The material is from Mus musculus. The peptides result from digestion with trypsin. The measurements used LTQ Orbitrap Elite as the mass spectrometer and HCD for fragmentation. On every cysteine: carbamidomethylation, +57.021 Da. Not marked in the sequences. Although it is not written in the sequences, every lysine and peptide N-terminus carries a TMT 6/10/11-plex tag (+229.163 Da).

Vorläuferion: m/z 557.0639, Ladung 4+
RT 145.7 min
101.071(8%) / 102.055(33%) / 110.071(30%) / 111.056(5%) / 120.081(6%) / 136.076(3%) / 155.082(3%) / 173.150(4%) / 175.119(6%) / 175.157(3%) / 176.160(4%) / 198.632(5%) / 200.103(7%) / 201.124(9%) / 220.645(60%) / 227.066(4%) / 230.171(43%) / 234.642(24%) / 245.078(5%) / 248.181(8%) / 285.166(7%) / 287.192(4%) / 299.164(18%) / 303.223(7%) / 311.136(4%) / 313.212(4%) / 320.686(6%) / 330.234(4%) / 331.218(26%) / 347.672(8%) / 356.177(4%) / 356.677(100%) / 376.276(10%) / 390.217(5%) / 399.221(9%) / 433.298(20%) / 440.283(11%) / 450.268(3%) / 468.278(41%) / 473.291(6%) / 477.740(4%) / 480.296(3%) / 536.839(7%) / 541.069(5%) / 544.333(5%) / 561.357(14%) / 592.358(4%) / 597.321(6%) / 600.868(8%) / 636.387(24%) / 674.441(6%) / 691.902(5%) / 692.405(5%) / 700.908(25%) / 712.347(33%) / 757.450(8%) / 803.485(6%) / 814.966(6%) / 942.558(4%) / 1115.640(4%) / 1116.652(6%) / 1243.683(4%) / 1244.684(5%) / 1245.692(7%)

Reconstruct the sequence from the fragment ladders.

The precursor at m/z 557.0639, charge 4+, has a neutral mass of 2224.226 Da.

y ladder, starting at 19.018 for water plus a proton, read from the C-terminus:
y1 376.276: +357.258 = K(+229.16)
y2 433.298: +57.022 = G
y3 561.357: +128.059 = Q
y4 674.441: +113.084 = L/I
y5 803.485: +129.044 = E
Gap between the last y ion and the whole peptide (MH+): 1421.75 = residues not identified by this step

Beginning at a proton (1.007), read the b ions from the N-terminus:
b1 331.218: +330.211 = T with the terminal +229.16
b2 468.278: +137.060 = H
b3 597.321: +129.043 = E
b4 712.347: +115.026 = D

The complement of y 803.485 lies 710.41 from b 712.347: residues not identified by this step

The steps fix THED[710.41 Da]ELQGK, where a mass stands for residues that they leave open. Any L could be I.

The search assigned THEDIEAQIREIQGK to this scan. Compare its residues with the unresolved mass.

The gap of 710.41 is IEAQIR, calculated 710.408.
Whole peptide: calculated 2224.222 Da, measured 2224.226.

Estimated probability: 99%
Fragment assignments:
- 376.276: y1
- 433.298: y2
- 561.357: y3
- 674.441: y4
- 803.485: y5
- 480.296: y6^2
- 536.839: y7^2
- 600.868: y8^2
- 636.387: y9^2
- 700.908: y10^2
- 757.450: y11^2
- 814.966: y12^2
- 331.218: b1
- 468.278: b2
- 234.642: b2^2
- 597.321: b3
- 299.164: b3^2
- 712.347: b4
- 356.677: b4^2
- 477.740: b6^2
- 544.333: y3-NH3
- 942.558: y6-NH3
- 592.358: y8-NH3^2
- 691.902: y10-H2O^2
- 450.268: b2-H2O
- 347.672: b4-H2O^2
- 303.223: a1
- 440.283: a2
- 200.103: AQ internal
- 227.066: ED-H2O internal
- 245.078: ED internal
- 101.071: imm. Q
- 102.055: imm. E
- 110.071: imm. H
- 230.171: intact tag
- 692.405: y10-H2O^2 iso1